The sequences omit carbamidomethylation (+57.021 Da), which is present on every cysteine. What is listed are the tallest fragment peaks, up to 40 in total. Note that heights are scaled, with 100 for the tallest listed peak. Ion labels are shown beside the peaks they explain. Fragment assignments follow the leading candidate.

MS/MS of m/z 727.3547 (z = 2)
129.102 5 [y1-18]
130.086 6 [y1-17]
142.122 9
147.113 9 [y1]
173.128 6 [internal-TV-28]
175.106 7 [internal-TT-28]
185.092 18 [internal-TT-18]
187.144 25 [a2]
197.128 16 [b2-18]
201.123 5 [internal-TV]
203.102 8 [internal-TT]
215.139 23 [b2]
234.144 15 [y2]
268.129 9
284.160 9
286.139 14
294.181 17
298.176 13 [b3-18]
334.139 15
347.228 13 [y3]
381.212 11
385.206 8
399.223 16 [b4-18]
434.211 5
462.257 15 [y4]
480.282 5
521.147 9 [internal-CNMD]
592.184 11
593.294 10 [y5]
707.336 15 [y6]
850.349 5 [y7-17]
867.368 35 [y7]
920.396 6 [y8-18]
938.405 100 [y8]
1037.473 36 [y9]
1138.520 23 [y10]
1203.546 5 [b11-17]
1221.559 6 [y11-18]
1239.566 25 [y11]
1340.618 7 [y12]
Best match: ITTTVACNMDLSK [99%]
Modified residues: only the fixed ones
Molecular formula: C59H104N16O22S2
Error: -0.3 ppm
Intensity explained: 81%
Bonds covered: 12 of 12
Measured neutral mass: 1452.695 Da

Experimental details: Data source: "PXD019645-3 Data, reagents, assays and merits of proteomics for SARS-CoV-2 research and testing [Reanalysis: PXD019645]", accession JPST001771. Experimental condition: material: cells. Enzyme used for proteolysis: trypsin. Acquisition instrument: Orbitrap Fusion Lumos.